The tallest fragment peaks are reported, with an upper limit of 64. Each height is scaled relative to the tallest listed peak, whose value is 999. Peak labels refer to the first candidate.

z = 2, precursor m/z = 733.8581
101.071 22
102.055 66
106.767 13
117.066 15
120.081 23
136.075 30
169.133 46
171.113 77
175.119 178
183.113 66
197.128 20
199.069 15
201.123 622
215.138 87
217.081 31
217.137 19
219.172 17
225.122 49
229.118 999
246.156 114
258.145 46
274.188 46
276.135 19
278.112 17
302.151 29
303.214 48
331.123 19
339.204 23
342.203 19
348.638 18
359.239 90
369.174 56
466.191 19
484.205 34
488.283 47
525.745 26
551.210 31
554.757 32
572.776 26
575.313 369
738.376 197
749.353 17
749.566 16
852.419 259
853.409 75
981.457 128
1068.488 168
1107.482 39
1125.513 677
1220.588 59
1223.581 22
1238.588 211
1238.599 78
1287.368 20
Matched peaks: 229.118 b2, 1125.513 y10, 201.123 a2, 575.313 y5, 852.419 y7, 738.376 y6, 175.119 y1, 1068.488 y9, 981.457 y8, 246.156 y2, 359.239 y3, 1238.599 y11, 171.113 int IG, 102.055 immonium E, 1220.588 y11-H2O, 488.283 y4, 258.145 int IGS, 217.081 int SE, 136.075 immonium Y, 525.745 y9-H2O^2+, 342.203 b3, 331.123 int SEN, 278.112 int NY, 199.069 int SE-H2O
ID: VEIGSENYSEIAR
Estimated probability: 99%
Monoisotopic mass: 1465.7049 Da; Error: -2.2 ppm; Cleavages seen: 11 of 12; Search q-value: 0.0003; Residues the ladder does not order: V1-E2

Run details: The proteins underwent trypsin digestion. Instrument = Q Exactive. The peak lists were processed by MaxQuant, which moves fragments of known charge to their 1+ m/z.